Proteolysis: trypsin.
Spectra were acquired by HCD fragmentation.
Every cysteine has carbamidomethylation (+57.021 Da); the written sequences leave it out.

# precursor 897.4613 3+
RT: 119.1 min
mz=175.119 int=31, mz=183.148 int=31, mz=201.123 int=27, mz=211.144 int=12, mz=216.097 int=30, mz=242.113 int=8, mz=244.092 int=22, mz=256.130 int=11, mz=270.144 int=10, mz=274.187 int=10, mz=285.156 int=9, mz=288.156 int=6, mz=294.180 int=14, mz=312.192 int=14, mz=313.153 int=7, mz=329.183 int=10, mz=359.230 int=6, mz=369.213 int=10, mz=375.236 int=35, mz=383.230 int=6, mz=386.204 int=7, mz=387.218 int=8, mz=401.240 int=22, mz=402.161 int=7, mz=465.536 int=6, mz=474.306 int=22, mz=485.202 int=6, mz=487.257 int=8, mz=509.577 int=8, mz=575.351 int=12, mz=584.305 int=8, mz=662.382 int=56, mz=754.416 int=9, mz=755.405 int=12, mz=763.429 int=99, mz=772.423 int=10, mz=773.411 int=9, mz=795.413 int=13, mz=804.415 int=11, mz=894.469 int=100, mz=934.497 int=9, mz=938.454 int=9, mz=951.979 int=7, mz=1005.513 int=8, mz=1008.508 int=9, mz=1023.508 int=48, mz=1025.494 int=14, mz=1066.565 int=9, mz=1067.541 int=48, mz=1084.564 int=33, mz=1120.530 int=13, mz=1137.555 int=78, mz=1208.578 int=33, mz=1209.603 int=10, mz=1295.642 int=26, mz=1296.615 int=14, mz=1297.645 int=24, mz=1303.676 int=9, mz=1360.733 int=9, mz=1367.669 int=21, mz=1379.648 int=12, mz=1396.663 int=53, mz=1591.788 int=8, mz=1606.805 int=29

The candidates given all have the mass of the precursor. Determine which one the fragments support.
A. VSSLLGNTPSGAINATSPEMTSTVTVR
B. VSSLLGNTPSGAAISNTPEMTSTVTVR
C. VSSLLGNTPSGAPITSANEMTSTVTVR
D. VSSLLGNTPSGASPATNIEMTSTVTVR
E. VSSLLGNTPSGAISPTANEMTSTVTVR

Choose C, VSSLLGNTPSGAPITSANEMTSTVTVR.

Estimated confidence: 0.99
Marked peaks: 175.119 y1; 274.187 y2; 375.236 y3; 474.306 y4; 575.351 y5; 662.382 y6; 763.429 y7; 894.469 y8; 1023.508 y9; 1137.555 y10; 1208.578 y11; 1295.642 y12; 1396.663 y13; 1606.805 y15; 1067.541 y21++; 387.218 b4; 772.423 b8; 1084.564 b12; 1005.513 y9-H2O; 1120.530 y10-NH3; 1379.648 y13-NH3; 256.130 b3-H2O; 369.213 b4-H2O; 754.416 b8-H2O; 755.405 b8-NH3; 1066.565 b12-H2O; 359.230 a4; 183.148 int(PI-CO); 201.123 int(SL); 211.144 int(PI); 216.097 int(NT); 242.113 int(PSG); 244.092 int(NE); 270.144 int(SSL-H2O); 285.156 int(LGN); 288.156 int(SSL); 294.180 int(PIT-H2O); 312.192 int(PIT); 313.153 int(NTP); 383.230 int(APIT); 386.204 int(LGNT); 401.240 int(SSLL); 402.161 int(SANE); 584.305 int(PITSAN)